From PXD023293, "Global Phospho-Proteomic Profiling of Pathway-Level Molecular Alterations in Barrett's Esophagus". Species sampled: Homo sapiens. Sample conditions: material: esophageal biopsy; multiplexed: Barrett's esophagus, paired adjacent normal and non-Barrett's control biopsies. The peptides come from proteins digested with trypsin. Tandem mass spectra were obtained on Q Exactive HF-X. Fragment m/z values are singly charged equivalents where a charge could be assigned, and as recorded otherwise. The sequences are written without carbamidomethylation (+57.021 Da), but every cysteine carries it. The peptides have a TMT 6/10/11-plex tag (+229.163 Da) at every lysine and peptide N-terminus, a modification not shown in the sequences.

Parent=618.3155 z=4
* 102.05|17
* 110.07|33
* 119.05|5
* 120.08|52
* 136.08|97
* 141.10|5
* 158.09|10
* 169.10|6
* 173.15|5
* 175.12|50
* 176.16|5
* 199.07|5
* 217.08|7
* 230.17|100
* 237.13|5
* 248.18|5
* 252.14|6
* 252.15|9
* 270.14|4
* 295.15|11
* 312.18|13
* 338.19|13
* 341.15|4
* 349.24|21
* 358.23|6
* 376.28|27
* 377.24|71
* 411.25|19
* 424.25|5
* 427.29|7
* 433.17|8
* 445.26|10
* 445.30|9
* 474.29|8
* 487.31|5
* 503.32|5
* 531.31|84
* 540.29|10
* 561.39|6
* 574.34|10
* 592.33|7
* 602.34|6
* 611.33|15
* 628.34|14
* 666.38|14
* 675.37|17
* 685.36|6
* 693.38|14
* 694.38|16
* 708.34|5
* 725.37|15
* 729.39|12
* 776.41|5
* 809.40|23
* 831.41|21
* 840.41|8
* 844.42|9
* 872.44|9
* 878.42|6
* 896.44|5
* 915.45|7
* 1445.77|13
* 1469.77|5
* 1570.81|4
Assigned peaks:
| m/z | ion |
|---|---|
| 175.12 | y1 |
| 312.18 | y2 |
| 411.25 | y3 |
| 540.29 | y4 |
| 611.33 | y5 |
| 725.37 | y6 |
| 872.44 | y7 |
| 1445.77 | y10 |
| 377.24 | b1 |
| 474.29 | b2 |
| 531.31 | b3 |
| 694.38 | b4 |
| 809.40 | b5 |
| 896.44 | b6 |
| 1469.77 | b9 |
| 158.09 | y1-NH3 |
| 295.15 | y2-NH3 |
| 708.34 | y6-NH3 |
| 878.42 | b6-H2O |
| 349.24 | a1 |
| 503.32 | a3 |
| 666.38 | a4 |
| 199.07 | int. SE-H2O |
| 217.08 | int. SE |
| 237.13 | int. VH |
| 427.29 | int. SK-H2O |
| 433.17 | int. PGYD |
| 445.30 | int. SK |
| 487.31 | int. KE |
| 574.34 | int. ESK |
| 102.05 | imm(E) |
| 110.07 | imm(H) |
| 120.08 | imm(F) |
| 136.08 | imm(Y) |
| 230.17 | intact tag |
Possible sequences:
1. FPGYDSESKEFNAEVHR [0.99]
Elemental formula: C105[13C]8H166N26[15N]2O34 | Error: -0.1 ppm | Matched intensity: 76% | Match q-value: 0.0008 | Protein's organism: Homo sapiens